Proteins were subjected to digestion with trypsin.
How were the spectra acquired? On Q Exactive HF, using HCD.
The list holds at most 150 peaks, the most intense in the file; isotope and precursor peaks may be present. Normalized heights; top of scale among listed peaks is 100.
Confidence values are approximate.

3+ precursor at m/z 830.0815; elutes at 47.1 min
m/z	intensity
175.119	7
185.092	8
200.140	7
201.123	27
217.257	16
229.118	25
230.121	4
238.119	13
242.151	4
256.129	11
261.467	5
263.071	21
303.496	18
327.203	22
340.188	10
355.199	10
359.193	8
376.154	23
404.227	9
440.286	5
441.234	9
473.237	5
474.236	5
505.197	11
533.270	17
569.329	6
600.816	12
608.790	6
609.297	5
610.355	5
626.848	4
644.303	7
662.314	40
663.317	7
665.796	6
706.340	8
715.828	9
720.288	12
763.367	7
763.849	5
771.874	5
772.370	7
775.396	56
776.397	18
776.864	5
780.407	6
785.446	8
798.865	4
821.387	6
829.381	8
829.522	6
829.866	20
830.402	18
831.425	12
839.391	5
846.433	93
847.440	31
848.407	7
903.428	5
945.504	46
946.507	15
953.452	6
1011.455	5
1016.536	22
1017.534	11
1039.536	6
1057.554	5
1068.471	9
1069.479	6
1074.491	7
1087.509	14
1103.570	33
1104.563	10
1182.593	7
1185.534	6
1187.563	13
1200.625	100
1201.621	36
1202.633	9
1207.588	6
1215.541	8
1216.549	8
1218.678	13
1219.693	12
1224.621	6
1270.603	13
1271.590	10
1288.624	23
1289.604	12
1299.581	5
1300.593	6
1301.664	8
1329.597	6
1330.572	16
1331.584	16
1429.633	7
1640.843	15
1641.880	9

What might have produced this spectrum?
1) M(ox)DLENTKPELTPSAVALEETQR (confidence 99%)

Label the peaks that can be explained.
y11 at 1200.63, y7 at 846.43, y6 at 775.40, y8 at 945.50, y5 at 662.31, y11 13C at 1201.62, y10 at 1103.57, y7 13C at 847.44, int. DL-CO at 201.12, int. DL at 229.12, b3 at 376.15, int. TKP at 327.20, y9 at 1016.54, b2 at 263.07, y6 13C at 776.40, y4 at 533.27, y8 13C at 946.51, y15 at 1640.84, int. PSA-H2O at 238.12, b11-H2O at 1270.60, b10 at 1187.56, b6 at 720.29, y11^2 at 600.82, int. PSA at 256.13, b4 at 505.20, y9 13C at 1017.53, int. KPE at 355.20, b11-NH3 at 1271.59, int. PEL at 340.19, y11 13C2 at 1202.63, int. PELT at 441.23, y3 at 404.23, y12 at 1301.66, int. PS at 185.09, b14^2 at 772.37, y1 at 175.12, y5 13C at 663.32, b14-H2O^2 at 763.37, y5-H2O at 644.30, b11-CH4SO at 1224.62, int. ENTK at 473.24, int. DL 13C at 230.12, int. AVA at 242.15

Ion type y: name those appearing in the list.
y1, y3, y4, y5, y6, y7, y8, y9, y10, y11, y12 and y15.